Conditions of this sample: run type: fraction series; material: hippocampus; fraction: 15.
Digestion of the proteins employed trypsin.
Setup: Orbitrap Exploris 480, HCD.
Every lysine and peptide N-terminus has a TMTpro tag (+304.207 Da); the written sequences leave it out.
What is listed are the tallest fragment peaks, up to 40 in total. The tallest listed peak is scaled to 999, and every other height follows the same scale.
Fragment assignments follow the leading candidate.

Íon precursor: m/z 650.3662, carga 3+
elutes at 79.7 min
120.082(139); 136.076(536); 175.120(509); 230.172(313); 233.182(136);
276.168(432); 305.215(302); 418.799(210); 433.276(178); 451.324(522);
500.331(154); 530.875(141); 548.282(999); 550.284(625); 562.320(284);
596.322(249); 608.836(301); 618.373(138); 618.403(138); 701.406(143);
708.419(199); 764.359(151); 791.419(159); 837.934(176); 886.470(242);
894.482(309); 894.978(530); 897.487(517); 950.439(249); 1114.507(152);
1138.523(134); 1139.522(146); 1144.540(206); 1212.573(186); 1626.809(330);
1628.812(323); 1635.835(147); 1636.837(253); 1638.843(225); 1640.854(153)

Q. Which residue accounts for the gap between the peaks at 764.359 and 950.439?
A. Spacing 186.080 -> tryptophan (W), residue mass 186.079.

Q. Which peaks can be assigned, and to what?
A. 175.12 -> y1; 548.28 -> y5; 764.36 -> y7; 950.44 -> y8; 1212.57 -> y10; 418.80 -> b2 2+; 500.33 -> b3 2+; 701.41 -> b6 2+; 136.08 -> immonium Y; 305.22 -> tag ion

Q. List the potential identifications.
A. KVYWTDTGTNR
Estimated confidence: confident, 99%
Alternatives: -

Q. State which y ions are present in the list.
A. y1, y5, y7, y8 and y10.

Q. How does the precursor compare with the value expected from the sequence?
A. The expected m/z is 650.3627, making the error +5.3 ppm.